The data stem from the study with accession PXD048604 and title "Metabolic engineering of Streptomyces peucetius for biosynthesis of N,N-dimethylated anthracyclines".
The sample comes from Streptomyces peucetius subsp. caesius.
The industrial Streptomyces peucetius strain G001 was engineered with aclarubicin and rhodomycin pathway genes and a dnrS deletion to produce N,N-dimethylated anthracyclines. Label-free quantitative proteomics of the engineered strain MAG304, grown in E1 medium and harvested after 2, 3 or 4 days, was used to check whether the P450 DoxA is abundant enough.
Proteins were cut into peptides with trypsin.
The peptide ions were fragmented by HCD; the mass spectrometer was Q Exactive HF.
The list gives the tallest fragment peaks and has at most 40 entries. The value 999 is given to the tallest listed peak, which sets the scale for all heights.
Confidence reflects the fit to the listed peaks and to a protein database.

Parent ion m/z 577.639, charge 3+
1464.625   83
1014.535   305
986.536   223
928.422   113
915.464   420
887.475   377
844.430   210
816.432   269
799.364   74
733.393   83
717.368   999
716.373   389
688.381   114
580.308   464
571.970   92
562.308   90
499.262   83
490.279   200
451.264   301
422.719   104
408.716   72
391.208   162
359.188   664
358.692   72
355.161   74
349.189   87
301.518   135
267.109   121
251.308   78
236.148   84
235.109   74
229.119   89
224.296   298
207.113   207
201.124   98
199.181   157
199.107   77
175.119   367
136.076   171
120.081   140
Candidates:
* SFRVPEQAVHEYLR (0.99)
Modified residues: none
Chemical formula: C78H119N23O22
Monoisotopic mass: 1729.8900 Da
Explained intensity: 80%
Bond coverage: 10 of 13
Organism: Streptomyces peucetius
Marked peaks:
* 717.368 = y5
* 359.188 = y5(2+)
* 580.308 = y4
* 915.464 = b8
* 716.373 = b6
* 887.475 = y7
* 175.119 = y1
* 1014.535 = b9
* 451.264 = y3
* 816.432 = y6
* 986.536 = a9
* 844.430 = b7
* 207.113 = a2
* 490.279 = b4
* 136.076 = imm(Y)
* 391.208 = b3
* 120.081 = imm(F)
* 267.109 = HE internal
* 688.381 = a6
* 422.719 = b7(2+)
* 499.262 = b9-17(2+)
* 355.161 = PEQ internal
* 235.109 = b2
* 408.716 = y6(2+)
* 358.692 = b6(2+)